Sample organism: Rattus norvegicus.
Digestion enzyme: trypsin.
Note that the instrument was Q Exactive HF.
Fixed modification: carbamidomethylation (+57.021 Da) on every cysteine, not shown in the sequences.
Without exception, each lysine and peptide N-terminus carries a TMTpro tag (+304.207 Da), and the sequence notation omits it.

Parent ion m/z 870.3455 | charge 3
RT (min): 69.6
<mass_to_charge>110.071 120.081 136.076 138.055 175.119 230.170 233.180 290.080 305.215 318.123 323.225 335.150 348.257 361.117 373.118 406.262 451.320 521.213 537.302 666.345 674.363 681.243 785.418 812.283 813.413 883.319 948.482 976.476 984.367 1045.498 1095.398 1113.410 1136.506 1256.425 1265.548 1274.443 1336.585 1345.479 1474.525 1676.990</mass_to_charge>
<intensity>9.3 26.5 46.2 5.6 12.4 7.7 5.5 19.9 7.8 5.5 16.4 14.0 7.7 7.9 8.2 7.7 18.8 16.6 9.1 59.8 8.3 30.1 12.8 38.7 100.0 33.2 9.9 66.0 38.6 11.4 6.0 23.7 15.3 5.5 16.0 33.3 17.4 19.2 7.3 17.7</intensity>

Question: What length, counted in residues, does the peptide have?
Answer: It contains 18 residues.

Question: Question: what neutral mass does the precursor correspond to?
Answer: It comes to 2608.015 Da, via (m/z − 1.00728) × 3.

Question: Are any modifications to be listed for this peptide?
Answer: None.

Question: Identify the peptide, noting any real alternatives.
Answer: TMEFYCEACETAMCGECR
Reliability: near certain, 99%
Close rivals: none

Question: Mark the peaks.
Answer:
120.081 imm(F)
136.076 imm(Y)
175.119 y1
290.080 int(CE)
305.215 tag ion
318.123 y2-17
335.150 y2
361.117 int(CEA)
406.262 b1
521.213 y4
537.302 b2
666.345 b3
681.243 y5
785.418 a4
812.283 y6
813.413 b4
883.319 y7
948.482 a5
976.476 b5
984.367 y8
1095.398 y9-18
1113.410 y9
1136.506 b6
1256.425 y10-17
1265.548 b7
1336.585 b8

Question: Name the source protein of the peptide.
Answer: Tripartite motif-containing protein 3 (Trim3, O70277), residues 122 to 139.

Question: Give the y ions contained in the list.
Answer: y1, y2, y4, y5, y6, y7, y8 and y9.

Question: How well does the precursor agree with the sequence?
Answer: A theoretical m/z of 870.3458 puts the error at -0.3 ppm.